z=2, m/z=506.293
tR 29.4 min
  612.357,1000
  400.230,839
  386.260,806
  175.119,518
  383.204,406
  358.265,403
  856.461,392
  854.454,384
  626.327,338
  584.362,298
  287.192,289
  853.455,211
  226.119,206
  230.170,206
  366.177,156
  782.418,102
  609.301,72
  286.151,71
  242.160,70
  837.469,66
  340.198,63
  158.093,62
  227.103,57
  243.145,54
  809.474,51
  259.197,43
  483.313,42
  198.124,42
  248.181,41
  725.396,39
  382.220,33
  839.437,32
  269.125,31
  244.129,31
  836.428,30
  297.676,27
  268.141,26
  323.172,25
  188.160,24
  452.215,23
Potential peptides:
1. [+229.1629]-GVPEPQR (0.99)
Modifications: a TMT 6/10/11-plex tag on the N-terminus | Formula: C41[13C]4H75N12[15N]O13 | Monoisotopic mass: 1010.5712 Da | Cleavages seen: 5 of 6 | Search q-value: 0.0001 | Source protein: GH07444p (Dmel\CG1309, Q9VZF1) | Protein positions: 18-24 | Observed mass: 1010.571 Da
Fragment matches:
612.357 b4
400.230 y3
386.260 b2
175.119 y1
383.204 y3-NH3
358.265 a2
626.327 y5
584.362 a4
287.192 b1
226.119 int PQ
230.170 tag ion
609.301 y5-NH3
286.151 y2-NH3
837.469 b6
158.093 y1-NH3
227.103 int PE
809.474 a6
259.197 a1
483.313 b3
198.124 int PQ-CO
725.396 y6
382.220 y3-H2O
452.215 int PEPQ

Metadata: Derived from Drosophila melanogaster. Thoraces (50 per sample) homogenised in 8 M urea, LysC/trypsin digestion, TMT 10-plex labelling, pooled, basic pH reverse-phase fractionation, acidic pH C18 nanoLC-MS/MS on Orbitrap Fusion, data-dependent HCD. Recorded for this sample: run type: fraction series; strain: w1118; material: thorax (skeletal muscle), male; mixed conditions: age 1 week and 8 weeks; fraction: 6. The digest was prepared with trypsin. Instrument: Orbitrap Fusion, HCD.